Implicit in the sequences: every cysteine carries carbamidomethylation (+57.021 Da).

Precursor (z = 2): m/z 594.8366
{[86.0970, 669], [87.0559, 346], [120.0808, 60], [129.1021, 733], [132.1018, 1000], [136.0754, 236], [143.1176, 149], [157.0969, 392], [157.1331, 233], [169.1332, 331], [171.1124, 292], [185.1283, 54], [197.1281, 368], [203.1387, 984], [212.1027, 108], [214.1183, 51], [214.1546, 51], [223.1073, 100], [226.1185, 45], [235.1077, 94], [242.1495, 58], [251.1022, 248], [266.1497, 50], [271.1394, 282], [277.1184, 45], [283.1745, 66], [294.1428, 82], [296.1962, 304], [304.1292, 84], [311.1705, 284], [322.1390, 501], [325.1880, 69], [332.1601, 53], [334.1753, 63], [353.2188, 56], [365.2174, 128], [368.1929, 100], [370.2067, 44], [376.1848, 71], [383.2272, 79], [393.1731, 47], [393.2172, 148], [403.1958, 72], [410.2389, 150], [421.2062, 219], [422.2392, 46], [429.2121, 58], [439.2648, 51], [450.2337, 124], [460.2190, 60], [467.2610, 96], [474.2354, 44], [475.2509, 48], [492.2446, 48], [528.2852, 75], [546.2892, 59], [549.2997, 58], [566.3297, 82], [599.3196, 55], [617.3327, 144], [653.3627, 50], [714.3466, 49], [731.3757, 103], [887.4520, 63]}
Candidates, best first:
* GVNPVVSYAVAL: secure, 99%
PTMs: none; Elemental formula: C55H89N13O16; Error: +3.0 ppm; Matched intensity: 82%; Cleavages seen: 8 of 11; Precursor neutral mass: 1187.659 Da; Termini: one end was not made by the enzyme; Order not fixed by the main ion series: G1-V2, Y8-V10
Peak labels:
{[86.0970, 669] (imm(L/I)), [87.0559, 346] (imm(N)), [120.0808, 60] (?), [129.1021, 733] (a2), [132.1018, 1000] (y1), [136.0754, 236] (imm(Y)), [143.1176, 149] (internal AV-CO), [157.0969, 392] (b2), [157.1331, 233] (?), [169.1332, 331] (internal PV-CO), [171.1124, 292] (internal AV), [185.1283, 54] (y2-H2O), [197.1281, 368] (internal PV), [203.1387, 984] (y2), [212.1027, 108] (internal NP), [214.1183, 51] (internal VN), [214.1546, 51] (?), [223.1073, 100] (internal SY-CO), [226.1185, 45] (?), [235.1077, 94] (internal YA), [242.1495, 58] (internal AVA), [251.1022, 248] (internal SY), [266.1497, 50] (?), [271.1394, 282] (b3), [277.1184, 45] (?), [283.1745, 66] (?), [294.1428, 82] (?), [296.1962, 304] (internal PVV), [304.1292, 84] (internal SYA-H2O), [311.1705, 284] (internal VNP), [322.1390, 501] (internal SYA), [325.1880, 69] (?), [332.1601, 53] (?), [334.1753, 63] (internal YAV), [353.2188, 56] (?), [365.2174, 128] (?), [368.1929, 100] (b4), [370.2067, 44] (?), [376.1848, 71] (?), [383.2272, 79] (internal PVVS), [393.1731, 47] (?), [393.2172, 148] (?), [403.1958, 72] (?), [410.2389, 150] (internal VNPV), [421.2062, 219] (internal VSYA), [422.2392, 46] (?), [429.2121, 58] (?), [439.2648, 51] (a5), [450.2337, 124] (b5-NH3), [460.2190, 60] (?), [467.2610, 96] (b5), [474.2354, 44] (?), [475.2509, 48] (?), [492.2446, 48] (?), [528.2852, 75] (?), [546.2892, 59] (internal PVVSY), [549.2997, 58] (b6-NH3), [566.3297, 82] (b6), [599.3196, 55] (?), [617.3327, 144] (internal PVVSYA), [653.3627, 50] (b7), [714.3466, 49] (?), [731.3757, 103] (?), [887.4520, 63] (?)}

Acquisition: Sample from Homo sapiens. Digestion protease: trypsin. Spectra were acquired by HCD fragmentation; the instrument was Q Exactive.